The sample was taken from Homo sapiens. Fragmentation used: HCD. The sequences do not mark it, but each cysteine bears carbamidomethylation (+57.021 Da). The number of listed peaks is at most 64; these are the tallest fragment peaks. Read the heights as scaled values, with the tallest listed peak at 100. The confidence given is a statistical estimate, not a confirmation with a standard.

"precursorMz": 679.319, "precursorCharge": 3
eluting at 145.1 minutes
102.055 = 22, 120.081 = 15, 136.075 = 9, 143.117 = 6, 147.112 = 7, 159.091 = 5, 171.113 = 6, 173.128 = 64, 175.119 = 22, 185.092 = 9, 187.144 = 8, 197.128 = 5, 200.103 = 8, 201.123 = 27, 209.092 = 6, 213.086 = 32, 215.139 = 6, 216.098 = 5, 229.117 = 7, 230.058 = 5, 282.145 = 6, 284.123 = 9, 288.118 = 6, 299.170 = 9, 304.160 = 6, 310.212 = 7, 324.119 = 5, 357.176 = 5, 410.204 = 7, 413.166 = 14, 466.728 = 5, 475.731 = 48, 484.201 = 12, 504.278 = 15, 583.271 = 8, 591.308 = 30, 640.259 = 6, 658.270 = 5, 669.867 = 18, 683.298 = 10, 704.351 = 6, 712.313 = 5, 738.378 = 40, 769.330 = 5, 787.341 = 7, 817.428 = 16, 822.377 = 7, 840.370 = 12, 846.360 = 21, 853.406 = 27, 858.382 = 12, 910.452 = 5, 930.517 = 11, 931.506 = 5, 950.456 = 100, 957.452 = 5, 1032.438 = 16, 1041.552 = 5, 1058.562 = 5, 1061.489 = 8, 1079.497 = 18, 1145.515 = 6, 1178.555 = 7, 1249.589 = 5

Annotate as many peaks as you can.
  950.46 y8
  173.13 a2
  475.73 y8^2+
  738.38 y6
  213.09 int. PD
  591.31 y5
  853.41 y7
  201.12 b2
  175.12 y1
  102.06 immonium E
  1079.50 y9
  120.08 immonium F
  504.28 y4
  413.17 int. PDAE
  484.20 int. PDAEA
  858.38 b9
  840.37 b9-H2O
  284.12 int. PDA
  185.09 int. SP
  583.27 int. PDAEAV
  1061.49 y9-H2O
  229.12 int. VE
  787.34 b8
  1178.56 y10
  822.38 y15-H2O^2+
  304.16 y2
  171.11 int. AV
  143.12 int. AV-CO
  769.33 b8-H2O
  957.45 b10
  466.73 y8-H2O^2+
  357.18 b4-H2O
  1249.59 y11

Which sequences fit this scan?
{"SLSSPDAEAVEPDFSSIER": "99%"}

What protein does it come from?
Inverted formin-2 (INF2, Q27J81), residues 586 to 604.

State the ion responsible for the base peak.
What appears at m/z 950.456 is y8, namely the last 8 residues (PDFSSIER), charge 1+.